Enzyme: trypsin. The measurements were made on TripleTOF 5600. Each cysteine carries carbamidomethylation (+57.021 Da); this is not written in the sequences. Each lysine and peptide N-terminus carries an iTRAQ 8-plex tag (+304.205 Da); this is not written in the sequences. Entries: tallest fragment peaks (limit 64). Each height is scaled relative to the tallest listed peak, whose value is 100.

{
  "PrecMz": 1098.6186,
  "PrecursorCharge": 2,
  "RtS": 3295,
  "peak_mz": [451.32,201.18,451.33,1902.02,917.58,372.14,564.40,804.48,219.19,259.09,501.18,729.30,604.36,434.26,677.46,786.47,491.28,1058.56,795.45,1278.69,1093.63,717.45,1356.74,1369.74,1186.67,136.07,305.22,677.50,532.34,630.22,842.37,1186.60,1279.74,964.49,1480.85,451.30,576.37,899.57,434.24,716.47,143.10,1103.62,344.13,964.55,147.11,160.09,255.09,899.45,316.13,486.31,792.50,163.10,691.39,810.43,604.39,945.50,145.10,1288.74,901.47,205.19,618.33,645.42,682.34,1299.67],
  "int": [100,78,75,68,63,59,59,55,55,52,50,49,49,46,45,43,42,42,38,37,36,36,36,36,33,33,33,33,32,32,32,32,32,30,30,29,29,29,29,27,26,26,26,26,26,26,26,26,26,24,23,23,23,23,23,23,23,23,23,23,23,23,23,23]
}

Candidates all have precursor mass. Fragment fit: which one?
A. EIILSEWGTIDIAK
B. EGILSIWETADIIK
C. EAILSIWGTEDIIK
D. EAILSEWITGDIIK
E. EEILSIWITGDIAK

Candidate B: EGILSIWETADIIK.

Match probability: 99%
Ion assignments: 451.32 [y1+], 564.40 [y2+], 677.50 [y3+], 792.50 [y4+], 1093.63 [y7+], 1279.74 [y8+], 434.26 [b1+], 491.28 [b2+], 604.36 [b3+], 717.45 [b4+], 804.48 [b5+], 917.58 [b6+], 1103.62 [b7+], 786.47 [b5-H2O+], 576.37 [a3+], 305.22 [cleaved tag]